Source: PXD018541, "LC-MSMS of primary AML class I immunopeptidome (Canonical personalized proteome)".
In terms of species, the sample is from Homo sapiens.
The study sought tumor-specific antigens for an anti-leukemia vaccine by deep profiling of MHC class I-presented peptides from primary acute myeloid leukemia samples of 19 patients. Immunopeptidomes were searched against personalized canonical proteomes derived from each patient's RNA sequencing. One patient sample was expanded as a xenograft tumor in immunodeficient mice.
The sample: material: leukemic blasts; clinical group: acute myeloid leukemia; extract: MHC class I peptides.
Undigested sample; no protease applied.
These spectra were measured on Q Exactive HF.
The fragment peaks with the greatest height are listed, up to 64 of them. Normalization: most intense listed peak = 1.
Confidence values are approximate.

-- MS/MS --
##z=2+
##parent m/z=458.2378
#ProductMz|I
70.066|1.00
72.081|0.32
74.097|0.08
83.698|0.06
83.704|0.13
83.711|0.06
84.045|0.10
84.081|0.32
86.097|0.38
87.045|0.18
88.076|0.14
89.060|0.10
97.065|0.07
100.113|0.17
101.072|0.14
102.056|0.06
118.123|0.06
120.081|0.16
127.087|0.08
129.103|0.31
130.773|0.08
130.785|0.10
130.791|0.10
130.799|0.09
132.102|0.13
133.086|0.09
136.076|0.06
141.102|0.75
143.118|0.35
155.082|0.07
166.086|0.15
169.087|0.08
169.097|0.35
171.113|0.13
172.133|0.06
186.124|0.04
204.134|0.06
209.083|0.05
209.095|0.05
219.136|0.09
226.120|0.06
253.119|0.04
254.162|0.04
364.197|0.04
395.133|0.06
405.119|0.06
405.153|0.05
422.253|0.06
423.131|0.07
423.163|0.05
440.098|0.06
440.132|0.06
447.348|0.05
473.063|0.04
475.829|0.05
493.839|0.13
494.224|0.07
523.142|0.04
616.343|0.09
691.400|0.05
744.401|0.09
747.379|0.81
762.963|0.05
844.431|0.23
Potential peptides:
- APPRPGSSF [confident]
Modified residues: none
Theoretical neutral mass: 914.4610 Da
Intensity explained: 40%
Backbone bonds with an ion: 5 of 8
Source protein: ATP-dependent RNA helicase DDX42 (DDX42, Q86XP3)
Residues: 247-255
Species: Homo sapiens
Residues the ladder does not order: P3-R4, P5-S7
Fragment matches: 166.086 (y1), 253.119 (y2), 494.224 (y5), 747.379 (y7), 844.431 (y8), 169.097 (b2), 422.253 (b4), 141.102 (a2), 70.066 (imm(P)), 120.081 (imm(F))